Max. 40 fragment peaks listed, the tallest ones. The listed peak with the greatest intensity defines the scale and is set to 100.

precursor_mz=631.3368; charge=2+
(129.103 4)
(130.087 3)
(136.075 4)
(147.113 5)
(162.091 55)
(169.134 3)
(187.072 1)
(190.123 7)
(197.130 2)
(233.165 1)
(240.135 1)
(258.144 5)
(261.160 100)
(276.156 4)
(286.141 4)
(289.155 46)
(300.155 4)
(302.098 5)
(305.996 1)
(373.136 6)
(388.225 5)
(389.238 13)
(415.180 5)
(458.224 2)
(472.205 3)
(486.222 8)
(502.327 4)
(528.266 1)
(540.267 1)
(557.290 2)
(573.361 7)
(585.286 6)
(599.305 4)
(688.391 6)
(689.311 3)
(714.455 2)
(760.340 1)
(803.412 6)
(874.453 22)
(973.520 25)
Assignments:
129.10  y1-H2O
130.09  y1-NH3
136.08  Y immonium
147.11  y1
187.07  internal AD
258.14  y2-H2O
261.16  a2
276.16  y2
286.14  internal VAD
289.16  b2
300.16  internal DAL
302.10  internal ADD
373.14  internal ADDA
388.23  b3
389.24  y3
415.18  internal DDAL
502.33  y4
573.36  y5
688.39  y6
689.31  b6
760.34  b7
803.41  y7
874.45  y8
973.52  y9
Rank 1: [Delta:H(2)C(2)]-VYVADDALLEK (0.85)
Mods: an acetaldehyde adduct on the N-terminus | Bonds covered: 9 of 10 | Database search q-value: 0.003 | Source protein: Alpha-subunit of electron transfer flavoprotein (etfA1, Q188I8) | Position in protein: 70-80 | Residues the ladder does not order: V1-Y2

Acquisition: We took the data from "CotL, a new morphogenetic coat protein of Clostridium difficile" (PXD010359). Sampled organism(s): Clostridioides difficile 630. Spore protein pellets in 8 M urea/100 mM NH4HCO3, sonicated, reduced (TCEP), alkylated (iodoacetamide), digested with Lys-C then trypsin, C18 desalted; nLC-1000 coupled to Q Exactive HF, DDA. Sample details: strain: 630; material: spores; extract: total spore proteins, urea 8 M. Digestion enzyme: trypsin. The measurements used Q Exactive HF as the mass spectrometer and HCD for fragmentation.